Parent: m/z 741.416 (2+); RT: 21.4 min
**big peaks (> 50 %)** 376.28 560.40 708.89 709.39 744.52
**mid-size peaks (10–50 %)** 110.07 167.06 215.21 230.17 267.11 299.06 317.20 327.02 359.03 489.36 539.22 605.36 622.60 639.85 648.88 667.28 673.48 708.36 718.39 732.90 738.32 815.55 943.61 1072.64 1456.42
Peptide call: NASHEQAAIALK[+229.1629] [99%]
Formula: C61[13C]4H109N18[15N]O20
Calculated monoisotopic mass: 1480.8201 Da
Share of listed intensity explained: 60%
Bond coverage: 10 of 11
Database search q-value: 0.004
Source protein: Disks large homolog 4 (Dlg4, Q62108)
Taxon: Mus musculus
Observed mass: 1480.817 Da
Residues whose order the peaks leave open: N1-A2
Ion assignments: 110.07 = H immonium, 230.17 = intact tag, 267.11 = int HE, 376.28 = y1, 489.36 = y2, 539.22 = b5, 560.40 = y3, 605.36 = y9 2+, 648.88 = y10 2+, 667.28 = b6, 673.48 = y4, 732.90 = precursor-NH3 2+, 738.32 = b7, 744.52 = y5, 815.55 = y6, 943.61 = y7, 1072.64 = y8

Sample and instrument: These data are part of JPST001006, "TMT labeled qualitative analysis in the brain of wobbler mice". Sample from Mus musculus. The study compares brain proteomes of wobbler mice, a model of amyotrophic lateral sclerosis (ALS), with wild-type littermates. Samples were TMT-labelled, pooled and fractionated at high pH; each run is one fraction of the pooled mixture. Recorded for this sample: material: brain; tmt mix: wobbler and wild type; fraction: 5. Digestion protease: trypsin. Instrument for these spectra: Q Exactive.